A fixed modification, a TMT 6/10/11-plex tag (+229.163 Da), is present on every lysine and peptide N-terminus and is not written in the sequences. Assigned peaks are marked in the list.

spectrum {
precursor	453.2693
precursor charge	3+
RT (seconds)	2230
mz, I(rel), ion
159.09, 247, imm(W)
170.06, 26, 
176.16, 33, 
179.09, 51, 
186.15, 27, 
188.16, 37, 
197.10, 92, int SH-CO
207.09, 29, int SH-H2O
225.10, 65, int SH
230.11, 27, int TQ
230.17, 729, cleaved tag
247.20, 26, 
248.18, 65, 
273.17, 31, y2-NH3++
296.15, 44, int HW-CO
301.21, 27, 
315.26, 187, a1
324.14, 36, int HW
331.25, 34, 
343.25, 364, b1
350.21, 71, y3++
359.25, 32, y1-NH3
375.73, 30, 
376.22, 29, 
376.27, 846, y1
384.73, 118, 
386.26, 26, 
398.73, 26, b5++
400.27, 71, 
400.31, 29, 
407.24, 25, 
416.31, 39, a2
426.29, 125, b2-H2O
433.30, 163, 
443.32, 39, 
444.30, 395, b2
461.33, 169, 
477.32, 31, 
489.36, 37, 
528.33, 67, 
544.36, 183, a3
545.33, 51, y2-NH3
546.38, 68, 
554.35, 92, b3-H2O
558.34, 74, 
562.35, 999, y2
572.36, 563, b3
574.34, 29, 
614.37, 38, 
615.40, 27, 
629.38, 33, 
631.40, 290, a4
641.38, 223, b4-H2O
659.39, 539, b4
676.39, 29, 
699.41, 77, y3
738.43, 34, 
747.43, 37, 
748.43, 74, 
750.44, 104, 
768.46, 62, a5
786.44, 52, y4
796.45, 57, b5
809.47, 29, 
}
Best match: ITQSHWK
Match confidence: 0.99
Runners-up: n/a
Modified residues: only the fixed ones
Error: -4.3 ppm
Neutral mass: 1356.786 Da
Stretches of unproven order: none

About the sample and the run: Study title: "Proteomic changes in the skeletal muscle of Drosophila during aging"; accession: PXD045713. The origin of the sample is Drosophila melanogaster. The sample: run type: fraction series; strain: w1118; material: thorax (skeletal muscle), male; mixed conditions: age 1 week and 8 weeks; fraction: 5. Digestion: trypsin. Instrument and fragmentation method: Orbitrap Fusion, HCD.